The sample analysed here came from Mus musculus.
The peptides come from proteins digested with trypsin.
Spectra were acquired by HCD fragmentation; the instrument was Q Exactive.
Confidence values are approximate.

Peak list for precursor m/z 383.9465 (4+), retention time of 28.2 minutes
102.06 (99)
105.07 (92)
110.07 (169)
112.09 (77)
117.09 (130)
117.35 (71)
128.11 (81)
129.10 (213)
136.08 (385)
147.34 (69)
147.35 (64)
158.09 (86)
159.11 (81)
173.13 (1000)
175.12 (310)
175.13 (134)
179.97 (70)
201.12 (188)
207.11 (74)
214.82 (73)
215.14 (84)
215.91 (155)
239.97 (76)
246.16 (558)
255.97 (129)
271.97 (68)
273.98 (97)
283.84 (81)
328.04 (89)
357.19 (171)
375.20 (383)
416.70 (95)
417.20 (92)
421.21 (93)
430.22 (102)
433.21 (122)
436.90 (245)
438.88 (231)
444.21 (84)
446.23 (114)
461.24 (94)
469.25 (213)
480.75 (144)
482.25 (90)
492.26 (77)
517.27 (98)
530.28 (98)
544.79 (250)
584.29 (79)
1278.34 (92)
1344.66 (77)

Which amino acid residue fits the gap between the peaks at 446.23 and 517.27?
Here the gap is 71.04, a match for alanine (A) with its residue mass of 71.04.

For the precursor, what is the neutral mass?
A neutral mass of 1531.757 Da follows from (m/z − 1.00728) × 4.

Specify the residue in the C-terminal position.
That is arginine (R).

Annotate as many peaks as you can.
- a2, 173.13
- y2, 246.16
- y3, 375.20
- y1, 175.12
- b2, 201.12
- y3-H2O, 357.19
- y9^2+, 480.75
- y4, 446.23
- imm. E, 102.06
- y5, 517.27
- y1-NH3, 158.09
- imm. R-NH3, 112.09

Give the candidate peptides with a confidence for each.
SIEDKTRGEAAEAR
Confidence: confident

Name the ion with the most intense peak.
m/z 173.13 is labelled a2, which refers to the first 2 residues (SI), charge 1+, minus CO.

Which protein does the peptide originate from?
A-kinase anchor protein 8 (Akap8, Q9DBR0), residues 634 to 647.

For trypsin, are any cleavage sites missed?
2 found, after K5 and R7.

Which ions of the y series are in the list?
y1, y2, y3, y4, y5 and y9.